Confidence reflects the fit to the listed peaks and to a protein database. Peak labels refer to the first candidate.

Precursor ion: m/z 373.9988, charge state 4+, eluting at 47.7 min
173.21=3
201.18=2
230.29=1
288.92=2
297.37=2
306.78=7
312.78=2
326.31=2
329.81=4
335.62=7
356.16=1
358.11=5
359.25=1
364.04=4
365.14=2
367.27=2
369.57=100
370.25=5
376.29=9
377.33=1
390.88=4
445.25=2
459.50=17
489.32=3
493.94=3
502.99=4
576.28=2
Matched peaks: 376.29 = y1; 489.32 = y2; 390.88 = b5++; 459.50 = b6++; 502.99 = b7++; 369.57 = precursor-H2O++++; 377.33 = y1 iso1
Match: (+229.16)-RPAILHSLK(+229.16)
How sure: secure, 99%
Modifications: a TMT 6/10/11-plex tag on the N-terminus and a TMT 6/10/11-plex tag on K9 | Chemical formula: C63[13C]8H123N17[15N]2O15 | Precursor mass error: +0.4 ppm | Bonds covered: 4 of 8 | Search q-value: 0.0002 | From protein: Syntaxin-binding protein 5-like (Stxbp5l, Q5DQR4) | Taxon: Mus musculus | Neutral mass: 1491.966 Da | Residues the ladder does not order: R1-L5

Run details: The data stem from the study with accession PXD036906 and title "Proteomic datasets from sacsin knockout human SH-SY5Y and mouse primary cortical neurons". Sample from Mus musculus. The proteins underwent trypsin digestion. Ions fragmented via CID. Fragments were measured at unit resolution, so match them within 0.5 m/z.